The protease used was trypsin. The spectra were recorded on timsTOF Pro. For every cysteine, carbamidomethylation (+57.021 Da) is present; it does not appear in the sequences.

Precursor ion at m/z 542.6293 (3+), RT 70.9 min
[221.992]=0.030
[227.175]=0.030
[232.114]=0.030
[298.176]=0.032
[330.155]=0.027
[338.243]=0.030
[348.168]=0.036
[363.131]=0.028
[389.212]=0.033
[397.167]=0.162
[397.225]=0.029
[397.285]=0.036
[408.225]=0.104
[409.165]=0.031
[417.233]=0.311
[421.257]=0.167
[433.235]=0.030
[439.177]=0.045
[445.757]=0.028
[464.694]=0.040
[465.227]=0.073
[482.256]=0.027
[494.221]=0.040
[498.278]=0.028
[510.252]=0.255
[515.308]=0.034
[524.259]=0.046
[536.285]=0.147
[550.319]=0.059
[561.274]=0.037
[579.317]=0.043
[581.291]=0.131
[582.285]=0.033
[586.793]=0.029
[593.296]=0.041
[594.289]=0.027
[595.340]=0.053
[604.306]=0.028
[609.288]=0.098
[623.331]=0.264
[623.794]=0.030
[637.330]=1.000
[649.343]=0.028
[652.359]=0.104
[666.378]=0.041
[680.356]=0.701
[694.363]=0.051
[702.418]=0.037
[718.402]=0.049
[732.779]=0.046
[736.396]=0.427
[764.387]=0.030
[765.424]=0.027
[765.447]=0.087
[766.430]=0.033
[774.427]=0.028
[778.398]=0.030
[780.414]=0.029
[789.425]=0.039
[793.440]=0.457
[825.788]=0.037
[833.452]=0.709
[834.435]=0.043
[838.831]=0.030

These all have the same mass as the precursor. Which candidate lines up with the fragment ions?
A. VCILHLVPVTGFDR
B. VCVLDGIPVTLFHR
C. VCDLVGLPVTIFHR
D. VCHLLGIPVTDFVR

VCHLLGIPVTDFVR (D). The b and y ions that match come to 3 for A, 0 for B, 0 for C and 13 for D.

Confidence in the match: high
Ion assignments:
227.175	internal LL
232.114	a2
298.176	internal PVT
397.167	b3
397.225	b7++
397.285	internal LLGI
408.225	y7-H2O++
417.233	y7++
421.257	y3
445.757	b8++
482.256	a4
510.252	b4
536.285	y4
550.319	y10-NH3++
595.340	a5
623.331	b5
637.330	y5
652.359	a6
680.356	b6
718.402	y6-H2O
736.396	y6
765.447	a7
793.440	b7
833.452	y7